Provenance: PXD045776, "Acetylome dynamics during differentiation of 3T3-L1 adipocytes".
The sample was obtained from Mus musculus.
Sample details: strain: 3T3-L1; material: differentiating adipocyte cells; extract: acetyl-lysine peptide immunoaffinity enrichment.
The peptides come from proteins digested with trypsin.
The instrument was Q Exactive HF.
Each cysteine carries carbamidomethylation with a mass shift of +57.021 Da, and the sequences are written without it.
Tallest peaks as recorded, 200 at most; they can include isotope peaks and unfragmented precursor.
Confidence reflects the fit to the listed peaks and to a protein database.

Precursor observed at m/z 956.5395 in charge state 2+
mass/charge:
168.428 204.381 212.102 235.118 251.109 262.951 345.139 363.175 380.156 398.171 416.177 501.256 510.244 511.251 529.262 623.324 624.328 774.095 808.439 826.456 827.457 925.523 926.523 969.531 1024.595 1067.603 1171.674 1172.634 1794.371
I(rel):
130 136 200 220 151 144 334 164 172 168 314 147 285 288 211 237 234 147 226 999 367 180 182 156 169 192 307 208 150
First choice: ATGADILVFVVPHQFIGK (prob. 90%)
PTMs: none | Mass error: +1.4 ppm | Share of listed intensity explained: 60% | Cleavages seen: 5 of 17 | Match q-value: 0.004 | Source protein: Glycerol-3-phosphate dehydrogenase [NAD(+)], cytoplasmic (Gpd1, P13707) | Termini: one end was not made by the enzyme | Order taken from the database: A1-D5, L7-F9, P12-K18
Matched peaks: [(212.102, "b3-H2O"), (235.118, "internal PH"), (345.139, "internal TGAD"), (363.175, "internal PHQ"), (398.171, "b5-H2O"), (416.177, "b5"), (510.244, "internal PHQF"), (511.251, "b6-H2O"), (529.262, "b6"), (826.456, "y7"), (827.457, "y7 13C"), (925.523, "y8"), (926.523, "y8 13C"), (1024.595, "y9")]